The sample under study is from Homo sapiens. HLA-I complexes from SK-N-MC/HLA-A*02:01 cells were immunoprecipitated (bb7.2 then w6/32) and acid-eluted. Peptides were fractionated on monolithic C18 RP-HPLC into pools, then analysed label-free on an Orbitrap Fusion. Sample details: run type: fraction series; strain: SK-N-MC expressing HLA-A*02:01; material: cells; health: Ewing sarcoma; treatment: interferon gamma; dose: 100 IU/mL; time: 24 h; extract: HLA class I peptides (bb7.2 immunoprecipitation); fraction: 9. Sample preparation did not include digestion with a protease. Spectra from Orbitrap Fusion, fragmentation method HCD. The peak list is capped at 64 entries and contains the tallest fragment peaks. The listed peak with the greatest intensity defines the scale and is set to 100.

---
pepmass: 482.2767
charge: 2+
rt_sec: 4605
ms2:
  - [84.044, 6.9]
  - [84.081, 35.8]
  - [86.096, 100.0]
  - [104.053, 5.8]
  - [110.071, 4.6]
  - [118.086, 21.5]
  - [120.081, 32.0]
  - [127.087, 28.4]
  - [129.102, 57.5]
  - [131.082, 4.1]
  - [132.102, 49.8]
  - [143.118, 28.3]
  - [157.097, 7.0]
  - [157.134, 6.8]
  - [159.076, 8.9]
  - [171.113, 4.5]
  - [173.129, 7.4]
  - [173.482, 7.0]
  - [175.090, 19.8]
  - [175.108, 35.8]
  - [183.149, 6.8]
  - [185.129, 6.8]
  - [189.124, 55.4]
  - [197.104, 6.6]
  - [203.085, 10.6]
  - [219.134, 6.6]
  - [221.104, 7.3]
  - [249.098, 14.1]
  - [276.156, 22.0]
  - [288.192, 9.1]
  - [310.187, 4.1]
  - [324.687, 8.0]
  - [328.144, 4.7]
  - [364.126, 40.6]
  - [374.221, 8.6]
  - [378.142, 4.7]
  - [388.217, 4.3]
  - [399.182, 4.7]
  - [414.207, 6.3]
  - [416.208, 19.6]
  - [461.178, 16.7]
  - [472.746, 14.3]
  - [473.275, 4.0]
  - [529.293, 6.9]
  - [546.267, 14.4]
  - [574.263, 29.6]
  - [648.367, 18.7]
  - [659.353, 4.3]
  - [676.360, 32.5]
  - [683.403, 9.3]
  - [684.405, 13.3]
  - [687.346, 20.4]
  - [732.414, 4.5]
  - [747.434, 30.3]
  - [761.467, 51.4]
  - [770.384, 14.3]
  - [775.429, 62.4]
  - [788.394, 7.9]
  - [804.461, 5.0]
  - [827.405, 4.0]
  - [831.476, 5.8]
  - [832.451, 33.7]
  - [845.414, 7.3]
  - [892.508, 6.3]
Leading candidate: AMGRIFVGL (confident, 99%)
Formula: C44H74N12O10S; Calculated monoisotopic mass: 962.5372 Da; Mass error: +1.8 ppm; Bonds covered: 7 of 8; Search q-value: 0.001; From protein: Cytoplasmic dynein 1 heavy chain 1 (DYNC1H1, Q14204); Species: Homo sapiens
Assigned peaks: imm. L/I (86.096); imm. M (104.053); imm. F (120.081); int VG-CO (129.102); y(1) (132.102); int VG (157.097); y(2)-H2O (171.113); a(2) (175.090); y(2) (189.124); b(2) (203.085); y(3) (288.192); b(7)²⁺ (388.217); b(4)-NH3 (399.182); b(4) (416.208); precursor-H2O²⁺ (473.275); b(5) (529.293); a(6) (648.367); b(6) (676.360); a(7) (747.434); y(7) (761.467); b(7) (775.429); a(8) (804.461); b(8) (832.451); y(8) (892.508)